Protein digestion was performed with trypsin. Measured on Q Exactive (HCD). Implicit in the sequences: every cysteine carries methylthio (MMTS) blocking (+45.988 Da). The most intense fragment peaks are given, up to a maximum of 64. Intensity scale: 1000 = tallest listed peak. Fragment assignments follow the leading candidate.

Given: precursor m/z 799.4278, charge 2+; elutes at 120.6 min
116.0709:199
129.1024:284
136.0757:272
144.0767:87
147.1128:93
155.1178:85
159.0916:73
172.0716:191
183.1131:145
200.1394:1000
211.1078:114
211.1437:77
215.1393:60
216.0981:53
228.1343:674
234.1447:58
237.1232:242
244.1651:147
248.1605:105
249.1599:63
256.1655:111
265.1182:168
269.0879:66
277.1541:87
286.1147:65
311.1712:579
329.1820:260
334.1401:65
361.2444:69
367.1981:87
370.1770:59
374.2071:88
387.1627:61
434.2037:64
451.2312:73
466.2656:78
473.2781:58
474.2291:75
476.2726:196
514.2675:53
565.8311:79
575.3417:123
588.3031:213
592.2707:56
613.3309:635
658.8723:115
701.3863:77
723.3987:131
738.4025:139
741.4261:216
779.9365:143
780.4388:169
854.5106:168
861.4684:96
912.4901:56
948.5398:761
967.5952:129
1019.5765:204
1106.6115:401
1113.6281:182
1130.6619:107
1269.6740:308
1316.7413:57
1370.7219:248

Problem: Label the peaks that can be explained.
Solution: [(147.11, "y1 +K"), (248.16, "y2 +T"), (361.24, "y3 +I"), (476.27, "y4 +D"), (575.34, "y5 +V"), (738.40, "y6 +Y"), (948.54, "y8 +PL"), (1019.58, "y9 +A"), (1106.61, "y10 +S"), (1269.67, "y11 +Y"), (1370.72, "y12 +T"), (228.13, "b2 +NL"), (329.18, "b3 +T"), (129.10, "y1-H2O"), (466.27, "y8-NH3²⁺"), (211.11, "b2-NH3"), (311.17, "b3-H2O"), (200.14, "a2"), (211.14, "internal-PL"), (215.14, "internal-LT"), (237.12, "internal-TY-CO"), (249.16, "internal-LY-CO"), (265.12, "internal-TY"), (277.15, "internal-LY"), (374.21, "internal-PLY"), (473.28, "internal-PLYV"), (588.30, "internal-PLYVD"), (701.39, "internal-PLYVDI"), (136.08, "immonium Y")]

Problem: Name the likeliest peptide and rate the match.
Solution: NLTYSAPLYVDITK
Match probability: 99%
Competing matches: none close

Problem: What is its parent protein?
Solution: DNA-directed RNA polymerase II subunit RPB2 (POLR2B, P30876), residues 117 to 130.

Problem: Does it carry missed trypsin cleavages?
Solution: It has none.

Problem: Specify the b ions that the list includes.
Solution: b2 and b3.

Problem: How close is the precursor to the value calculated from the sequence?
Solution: We calculate m/z 799.4272, so the error is +0.7 ppm.